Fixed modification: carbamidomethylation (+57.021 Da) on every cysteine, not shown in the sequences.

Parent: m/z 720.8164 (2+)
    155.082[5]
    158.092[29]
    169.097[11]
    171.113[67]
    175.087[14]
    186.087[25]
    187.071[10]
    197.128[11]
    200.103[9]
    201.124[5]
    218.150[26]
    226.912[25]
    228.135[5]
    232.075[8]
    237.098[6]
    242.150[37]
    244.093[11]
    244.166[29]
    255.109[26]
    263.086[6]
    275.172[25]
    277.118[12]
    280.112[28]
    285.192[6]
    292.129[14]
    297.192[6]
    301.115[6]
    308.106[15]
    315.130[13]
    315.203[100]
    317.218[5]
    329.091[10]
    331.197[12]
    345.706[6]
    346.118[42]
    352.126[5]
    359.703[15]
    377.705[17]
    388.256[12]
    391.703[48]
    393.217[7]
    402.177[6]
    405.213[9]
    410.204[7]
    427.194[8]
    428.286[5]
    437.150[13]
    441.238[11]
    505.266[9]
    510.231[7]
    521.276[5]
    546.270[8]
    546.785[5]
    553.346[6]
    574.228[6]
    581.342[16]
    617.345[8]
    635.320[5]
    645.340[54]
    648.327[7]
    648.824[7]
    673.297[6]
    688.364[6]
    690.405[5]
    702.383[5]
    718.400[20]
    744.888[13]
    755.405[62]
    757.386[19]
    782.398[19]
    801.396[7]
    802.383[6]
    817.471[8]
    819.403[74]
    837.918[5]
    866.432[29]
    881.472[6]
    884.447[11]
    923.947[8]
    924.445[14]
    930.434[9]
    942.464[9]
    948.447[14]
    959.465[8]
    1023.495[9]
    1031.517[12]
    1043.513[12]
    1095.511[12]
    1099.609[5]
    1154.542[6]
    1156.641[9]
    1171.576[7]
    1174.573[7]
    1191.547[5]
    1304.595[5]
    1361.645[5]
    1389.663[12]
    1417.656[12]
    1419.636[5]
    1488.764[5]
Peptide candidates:
1. NACFEPSNQM[Oxidation]VK - 99%
Modified residues: oxidation on M10
Formula: C59H93N17O21S2
Theoretical neutral mass: 1439.6173 Da
Precursor error: +0.6 ppm
Backbone bonds with an ion: 7 of 11
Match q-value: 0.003
Observed mass: 1439.618 Da
Peptide ends: one end was not made by the enzyme
Residues whose order the peaks leave open: N1-A2, P6-S7, M10-K12
Ion assignments: 819.40 [y7], 755.41 [y7-CH4SO], 346.12 [b3], 158.09 [a2], 186.09 [b2], 948.45 [y8], 1031.52 [y9-CH4SO], 1095.51 [y9], 884.45 [y8-CH4SO], 329.09 [b3-NH3], 930.43 [y8-H2O], 801.40 [y7-H2O], 393.22 [y3], 410.20 [y7^2], 802.38 [y7-NH3], 635.32 [y5], 1191.55 [y10-CH4SO], 521.28 [y4]

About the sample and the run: Digest: trypsin. The fragmentation method was HCD, and the measurements were made on Orbitrap Exploris 480.